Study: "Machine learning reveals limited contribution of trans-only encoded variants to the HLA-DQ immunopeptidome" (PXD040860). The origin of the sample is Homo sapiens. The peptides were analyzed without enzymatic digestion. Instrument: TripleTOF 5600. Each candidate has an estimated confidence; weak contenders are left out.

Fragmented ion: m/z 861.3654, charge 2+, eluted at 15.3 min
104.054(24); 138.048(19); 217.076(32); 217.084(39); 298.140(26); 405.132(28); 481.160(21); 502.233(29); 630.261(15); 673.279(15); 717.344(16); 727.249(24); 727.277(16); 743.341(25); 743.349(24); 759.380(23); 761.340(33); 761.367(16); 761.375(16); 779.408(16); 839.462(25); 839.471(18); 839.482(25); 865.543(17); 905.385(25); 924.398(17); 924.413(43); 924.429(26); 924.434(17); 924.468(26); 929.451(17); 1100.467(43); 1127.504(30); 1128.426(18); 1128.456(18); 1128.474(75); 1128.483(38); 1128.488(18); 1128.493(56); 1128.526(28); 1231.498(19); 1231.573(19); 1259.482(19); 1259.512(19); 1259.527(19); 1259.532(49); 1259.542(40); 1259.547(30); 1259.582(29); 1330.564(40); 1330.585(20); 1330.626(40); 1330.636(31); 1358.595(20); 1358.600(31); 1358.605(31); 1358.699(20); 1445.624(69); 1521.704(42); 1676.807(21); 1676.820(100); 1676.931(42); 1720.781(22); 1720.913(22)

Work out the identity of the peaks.
502.233 = b4; 761.340 = b7 +TGT; 924.413 = b8 +Y; 1128.456 = b10 +TC; 1259.512 = b11 +M; 630.261 = b11++; 1358.595 = b12 +V; 1445.624 = b13 +S; 743.341 = b7-H2O; 1100.467 = a10; 1330.585 = a12; 104.054 = immonium M

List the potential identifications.
TREDTGTYTCMVSEE
How sure: confident

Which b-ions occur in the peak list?
b4, b7, b8, b10, b11, b12 and b13.

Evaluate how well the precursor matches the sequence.
The calculated m/z equals 861.3533; accordingly, the error equals +14.1 ppm.

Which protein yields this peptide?
Junctional adhesion molecule A (F11R, Q9Y624), residues 100 to 114.